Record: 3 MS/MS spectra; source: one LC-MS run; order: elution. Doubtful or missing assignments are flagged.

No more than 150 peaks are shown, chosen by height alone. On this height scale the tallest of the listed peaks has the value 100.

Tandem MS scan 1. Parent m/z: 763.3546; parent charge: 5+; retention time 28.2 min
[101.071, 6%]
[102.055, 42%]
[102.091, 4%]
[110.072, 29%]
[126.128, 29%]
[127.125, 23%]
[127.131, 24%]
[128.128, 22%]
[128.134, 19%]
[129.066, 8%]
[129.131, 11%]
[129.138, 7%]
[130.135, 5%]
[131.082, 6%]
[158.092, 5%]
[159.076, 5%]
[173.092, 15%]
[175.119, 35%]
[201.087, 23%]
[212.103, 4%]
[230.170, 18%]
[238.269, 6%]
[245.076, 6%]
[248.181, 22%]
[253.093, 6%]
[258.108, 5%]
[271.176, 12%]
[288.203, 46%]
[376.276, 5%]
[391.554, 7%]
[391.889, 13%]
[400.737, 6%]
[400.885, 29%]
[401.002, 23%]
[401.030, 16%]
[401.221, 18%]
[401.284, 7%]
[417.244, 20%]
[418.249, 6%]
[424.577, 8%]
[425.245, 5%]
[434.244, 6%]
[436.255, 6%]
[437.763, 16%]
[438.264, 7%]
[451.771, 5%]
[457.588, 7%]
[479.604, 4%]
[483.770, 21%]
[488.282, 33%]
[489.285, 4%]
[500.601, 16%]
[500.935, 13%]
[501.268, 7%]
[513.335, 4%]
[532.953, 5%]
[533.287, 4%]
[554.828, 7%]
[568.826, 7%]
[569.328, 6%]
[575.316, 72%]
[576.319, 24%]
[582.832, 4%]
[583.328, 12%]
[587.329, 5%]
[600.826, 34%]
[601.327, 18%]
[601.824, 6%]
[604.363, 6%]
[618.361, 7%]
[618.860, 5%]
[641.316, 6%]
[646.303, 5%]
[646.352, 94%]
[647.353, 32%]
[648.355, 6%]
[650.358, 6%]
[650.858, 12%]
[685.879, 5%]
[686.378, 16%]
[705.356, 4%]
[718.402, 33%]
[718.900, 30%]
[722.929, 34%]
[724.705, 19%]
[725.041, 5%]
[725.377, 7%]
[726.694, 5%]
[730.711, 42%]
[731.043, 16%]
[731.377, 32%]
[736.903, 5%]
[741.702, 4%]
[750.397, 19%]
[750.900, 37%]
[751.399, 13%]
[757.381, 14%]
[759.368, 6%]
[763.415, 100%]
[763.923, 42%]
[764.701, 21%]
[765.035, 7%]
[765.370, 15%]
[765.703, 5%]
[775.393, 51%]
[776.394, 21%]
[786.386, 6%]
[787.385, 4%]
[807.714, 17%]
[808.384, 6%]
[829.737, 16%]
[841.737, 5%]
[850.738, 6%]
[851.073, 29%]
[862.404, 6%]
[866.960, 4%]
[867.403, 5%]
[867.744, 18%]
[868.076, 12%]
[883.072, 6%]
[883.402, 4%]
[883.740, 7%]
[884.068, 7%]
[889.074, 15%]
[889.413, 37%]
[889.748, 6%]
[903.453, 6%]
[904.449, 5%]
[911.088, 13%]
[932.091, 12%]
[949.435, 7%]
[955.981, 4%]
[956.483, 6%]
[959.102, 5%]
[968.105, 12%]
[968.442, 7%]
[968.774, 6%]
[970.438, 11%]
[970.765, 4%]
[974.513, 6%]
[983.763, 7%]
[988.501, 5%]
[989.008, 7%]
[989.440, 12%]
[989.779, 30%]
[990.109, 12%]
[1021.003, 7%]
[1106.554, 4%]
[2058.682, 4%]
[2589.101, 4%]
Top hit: unknown
Precursor neutral mass: 3811.737 Da

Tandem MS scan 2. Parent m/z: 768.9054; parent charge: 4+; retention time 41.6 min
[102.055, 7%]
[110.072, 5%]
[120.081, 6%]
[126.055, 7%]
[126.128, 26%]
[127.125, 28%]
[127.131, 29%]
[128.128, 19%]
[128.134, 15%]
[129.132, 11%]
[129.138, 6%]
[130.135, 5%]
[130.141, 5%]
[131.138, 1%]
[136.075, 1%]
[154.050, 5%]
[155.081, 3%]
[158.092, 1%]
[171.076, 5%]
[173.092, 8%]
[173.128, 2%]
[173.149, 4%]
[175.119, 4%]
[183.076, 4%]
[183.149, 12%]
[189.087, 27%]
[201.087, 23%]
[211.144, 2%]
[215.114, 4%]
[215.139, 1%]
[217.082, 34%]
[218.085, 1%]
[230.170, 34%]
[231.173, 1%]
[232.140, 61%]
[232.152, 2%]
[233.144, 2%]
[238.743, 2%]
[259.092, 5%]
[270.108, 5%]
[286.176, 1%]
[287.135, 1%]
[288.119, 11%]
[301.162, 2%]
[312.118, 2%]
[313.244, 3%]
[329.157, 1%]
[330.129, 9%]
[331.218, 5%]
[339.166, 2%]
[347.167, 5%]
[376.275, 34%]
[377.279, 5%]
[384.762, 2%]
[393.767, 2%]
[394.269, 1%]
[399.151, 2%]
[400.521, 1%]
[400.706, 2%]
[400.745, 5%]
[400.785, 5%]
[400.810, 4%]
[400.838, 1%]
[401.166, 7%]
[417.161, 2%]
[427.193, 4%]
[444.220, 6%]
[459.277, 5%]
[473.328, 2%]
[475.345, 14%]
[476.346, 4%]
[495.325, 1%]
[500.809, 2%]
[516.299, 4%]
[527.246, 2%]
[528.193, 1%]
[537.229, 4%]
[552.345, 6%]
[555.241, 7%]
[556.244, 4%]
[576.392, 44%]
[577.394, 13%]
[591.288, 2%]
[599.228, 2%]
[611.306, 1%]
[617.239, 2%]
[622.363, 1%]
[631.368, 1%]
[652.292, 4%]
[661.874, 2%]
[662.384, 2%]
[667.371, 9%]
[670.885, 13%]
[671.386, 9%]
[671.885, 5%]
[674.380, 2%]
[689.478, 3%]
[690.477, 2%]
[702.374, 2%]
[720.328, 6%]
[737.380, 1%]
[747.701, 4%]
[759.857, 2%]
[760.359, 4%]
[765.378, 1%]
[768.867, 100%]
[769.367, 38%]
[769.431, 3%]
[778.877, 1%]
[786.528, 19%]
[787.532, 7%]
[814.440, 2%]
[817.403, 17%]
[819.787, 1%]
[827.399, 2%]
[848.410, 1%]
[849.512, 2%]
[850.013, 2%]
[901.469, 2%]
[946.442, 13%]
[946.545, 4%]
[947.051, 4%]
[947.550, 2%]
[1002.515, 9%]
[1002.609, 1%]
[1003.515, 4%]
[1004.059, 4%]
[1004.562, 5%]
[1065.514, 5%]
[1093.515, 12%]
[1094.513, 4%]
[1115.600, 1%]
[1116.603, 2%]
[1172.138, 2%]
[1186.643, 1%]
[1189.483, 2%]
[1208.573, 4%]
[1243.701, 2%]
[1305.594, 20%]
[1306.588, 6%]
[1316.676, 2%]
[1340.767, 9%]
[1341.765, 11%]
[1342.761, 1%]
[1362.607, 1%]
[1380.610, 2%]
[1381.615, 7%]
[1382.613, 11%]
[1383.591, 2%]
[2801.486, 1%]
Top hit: unknown
Precursor neutral mass: 3071.592 Da

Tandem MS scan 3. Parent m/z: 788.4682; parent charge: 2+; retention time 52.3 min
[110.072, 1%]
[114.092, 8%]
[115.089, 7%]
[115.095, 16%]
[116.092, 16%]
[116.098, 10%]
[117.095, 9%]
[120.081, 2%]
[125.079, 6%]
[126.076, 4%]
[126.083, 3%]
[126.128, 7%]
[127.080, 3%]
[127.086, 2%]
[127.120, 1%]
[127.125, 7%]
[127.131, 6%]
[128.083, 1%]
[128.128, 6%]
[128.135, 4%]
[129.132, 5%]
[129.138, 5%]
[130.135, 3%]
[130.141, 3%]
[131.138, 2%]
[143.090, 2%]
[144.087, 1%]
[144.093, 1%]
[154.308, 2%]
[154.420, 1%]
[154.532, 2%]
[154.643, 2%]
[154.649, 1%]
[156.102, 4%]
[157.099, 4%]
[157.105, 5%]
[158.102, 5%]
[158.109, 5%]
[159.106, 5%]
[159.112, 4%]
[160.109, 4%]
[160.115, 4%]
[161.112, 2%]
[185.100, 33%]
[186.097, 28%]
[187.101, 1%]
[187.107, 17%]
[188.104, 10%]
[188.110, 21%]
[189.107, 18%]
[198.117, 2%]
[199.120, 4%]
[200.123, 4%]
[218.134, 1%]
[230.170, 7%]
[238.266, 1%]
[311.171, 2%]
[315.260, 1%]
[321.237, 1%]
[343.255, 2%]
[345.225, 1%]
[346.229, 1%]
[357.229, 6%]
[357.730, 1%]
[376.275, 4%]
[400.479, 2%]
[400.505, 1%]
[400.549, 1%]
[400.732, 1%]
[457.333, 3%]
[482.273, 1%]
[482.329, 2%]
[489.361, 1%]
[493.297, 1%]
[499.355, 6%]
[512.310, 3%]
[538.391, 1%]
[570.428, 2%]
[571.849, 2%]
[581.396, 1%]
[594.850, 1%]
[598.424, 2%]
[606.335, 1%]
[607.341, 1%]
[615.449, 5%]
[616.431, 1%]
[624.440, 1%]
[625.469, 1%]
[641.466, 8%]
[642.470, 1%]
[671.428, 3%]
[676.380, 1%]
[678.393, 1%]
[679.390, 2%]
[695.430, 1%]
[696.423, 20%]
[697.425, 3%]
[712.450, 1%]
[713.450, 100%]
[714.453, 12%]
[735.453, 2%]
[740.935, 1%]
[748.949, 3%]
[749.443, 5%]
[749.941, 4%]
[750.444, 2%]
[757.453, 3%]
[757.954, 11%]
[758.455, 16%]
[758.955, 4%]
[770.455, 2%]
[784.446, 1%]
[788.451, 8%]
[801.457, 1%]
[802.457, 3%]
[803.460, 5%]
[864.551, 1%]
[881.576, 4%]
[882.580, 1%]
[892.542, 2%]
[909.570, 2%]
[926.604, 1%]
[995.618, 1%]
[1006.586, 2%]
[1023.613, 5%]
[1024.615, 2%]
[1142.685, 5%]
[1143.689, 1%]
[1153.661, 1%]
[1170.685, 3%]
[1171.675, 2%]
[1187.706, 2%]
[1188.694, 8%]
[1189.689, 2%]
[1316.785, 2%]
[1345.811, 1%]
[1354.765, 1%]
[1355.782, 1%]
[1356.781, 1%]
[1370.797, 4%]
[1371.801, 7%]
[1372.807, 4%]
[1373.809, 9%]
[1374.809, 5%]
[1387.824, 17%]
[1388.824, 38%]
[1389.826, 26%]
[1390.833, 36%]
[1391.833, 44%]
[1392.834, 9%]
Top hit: no reliable match
Precursor neutral mass: 1574.922 Da

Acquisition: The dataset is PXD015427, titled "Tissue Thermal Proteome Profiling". Source species: Rattus norvegicus. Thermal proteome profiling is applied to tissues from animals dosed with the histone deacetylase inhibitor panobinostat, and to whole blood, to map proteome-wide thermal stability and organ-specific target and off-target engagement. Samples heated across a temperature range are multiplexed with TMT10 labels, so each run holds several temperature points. The digest was prepared with trypsin. Instrument: Q Exactive, HCD.